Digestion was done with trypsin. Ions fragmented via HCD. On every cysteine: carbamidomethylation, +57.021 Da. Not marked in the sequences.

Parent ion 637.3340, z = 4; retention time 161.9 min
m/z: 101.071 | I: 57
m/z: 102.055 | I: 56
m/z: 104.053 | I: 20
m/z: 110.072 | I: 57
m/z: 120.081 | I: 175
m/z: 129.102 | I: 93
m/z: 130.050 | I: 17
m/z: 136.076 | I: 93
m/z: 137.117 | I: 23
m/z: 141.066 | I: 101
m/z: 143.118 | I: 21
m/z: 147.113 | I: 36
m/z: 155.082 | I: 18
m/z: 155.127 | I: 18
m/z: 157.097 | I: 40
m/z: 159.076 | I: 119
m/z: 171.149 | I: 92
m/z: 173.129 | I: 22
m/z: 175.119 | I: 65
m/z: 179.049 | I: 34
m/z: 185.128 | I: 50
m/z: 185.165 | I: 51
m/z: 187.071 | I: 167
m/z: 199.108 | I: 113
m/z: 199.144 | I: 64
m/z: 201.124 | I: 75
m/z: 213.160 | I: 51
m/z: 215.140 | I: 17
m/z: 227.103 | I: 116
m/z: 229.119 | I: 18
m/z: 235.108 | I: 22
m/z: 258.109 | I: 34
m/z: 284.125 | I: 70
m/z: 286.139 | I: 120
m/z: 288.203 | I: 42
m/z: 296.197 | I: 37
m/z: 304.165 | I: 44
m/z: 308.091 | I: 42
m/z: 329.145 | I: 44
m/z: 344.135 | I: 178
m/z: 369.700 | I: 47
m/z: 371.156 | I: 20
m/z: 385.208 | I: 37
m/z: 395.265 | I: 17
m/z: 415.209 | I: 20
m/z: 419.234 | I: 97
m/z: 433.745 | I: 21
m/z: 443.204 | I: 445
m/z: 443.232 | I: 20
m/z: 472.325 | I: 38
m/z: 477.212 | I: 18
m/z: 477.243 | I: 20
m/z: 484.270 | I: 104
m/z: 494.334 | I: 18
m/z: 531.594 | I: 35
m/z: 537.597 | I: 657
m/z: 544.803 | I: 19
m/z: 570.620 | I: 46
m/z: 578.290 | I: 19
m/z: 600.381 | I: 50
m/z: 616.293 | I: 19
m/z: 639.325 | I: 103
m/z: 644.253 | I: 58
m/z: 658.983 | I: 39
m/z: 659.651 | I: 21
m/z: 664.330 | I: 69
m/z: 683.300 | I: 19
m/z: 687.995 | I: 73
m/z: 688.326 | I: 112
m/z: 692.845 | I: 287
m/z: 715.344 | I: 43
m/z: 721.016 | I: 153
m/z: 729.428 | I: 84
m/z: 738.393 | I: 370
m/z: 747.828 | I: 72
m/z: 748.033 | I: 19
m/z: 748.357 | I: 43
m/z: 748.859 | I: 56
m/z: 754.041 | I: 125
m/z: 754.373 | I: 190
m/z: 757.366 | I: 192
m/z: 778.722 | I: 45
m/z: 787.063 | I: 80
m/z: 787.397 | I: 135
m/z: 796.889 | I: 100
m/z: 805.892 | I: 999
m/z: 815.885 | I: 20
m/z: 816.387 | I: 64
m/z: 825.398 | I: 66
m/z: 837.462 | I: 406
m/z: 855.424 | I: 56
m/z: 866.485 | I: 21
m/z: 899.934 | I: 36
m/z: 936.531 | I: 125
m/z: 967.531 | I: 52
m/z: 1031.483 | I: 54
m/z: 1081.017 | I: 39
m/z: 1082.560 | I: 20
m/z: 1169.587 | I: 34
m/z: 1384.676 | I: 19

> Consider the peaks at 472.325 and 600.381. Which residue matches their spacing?
The gap is 128.056, which matches glutamine (Q), residue mass 128.059.

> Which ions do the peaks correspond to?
{"175.119": "y1 +R", "288.203": "y2 +L", "472.325": "y4 +AI", "600.381": "y5 +Q", "729.428": "y6 +E", "866.485": "y7 +H", "433.745": "y7++", "967.531": "y8 +T", "484.270": "y8++", "1082.560": "y9 +D", "1169.587": "y10 +S", "664.330": "y12++ +SA", "1384.676": "y13 +G", "692.845": "y13++", "757.366": "y14++ +E", "805.892": "y15++ +P", "537.597": "y15+++", "855.424": "y16++ +V", "570.620": "y16+++", "344.135": "b2 +(+43.01)-YH", "443.204": "b3 +V", "639.325": "b5 +PV", "738.393": "b6 +V", "369.700": "b6++", "837.462": "b7 +V", "419.234": "b7++", "936.531": "b8 +V", "748.357": "y14-H2O++", "748.859": "y14-NH3++", "796.889": "y15-H2O++", "415.209": "a3", "141.066": "internal SA-H2O", "159.076": "internal SA", "171.149": "internal VV-CO", "185.128": "internal AI", "187.071": "internal EG", "199.108": "internal PE-CO", "199.144": "internal VV", "227.103": "internal PE", "258.109": "internal EQ", "284.125": "internal PEG", "296.197": "internal VPV", "329.145": "internal EQA", "371.156": "internal PEGS", "395.265": "internal VPVV", "494.334": "internal PVVVV", "101.071": "immonium Q", "102.055": "immonium E", "110.072": "immonium H", "136.076": "immonium Y"}

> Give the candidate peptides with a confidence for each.
1. (+43.01)-YHVPVVVVPEGSASDTHEQAILR: 99%

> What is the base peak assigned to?
The peak at m/z 805.892 is assigned to y15++, which represents the last 15 residues (PEGSASDTHEQAILR), charge 2+.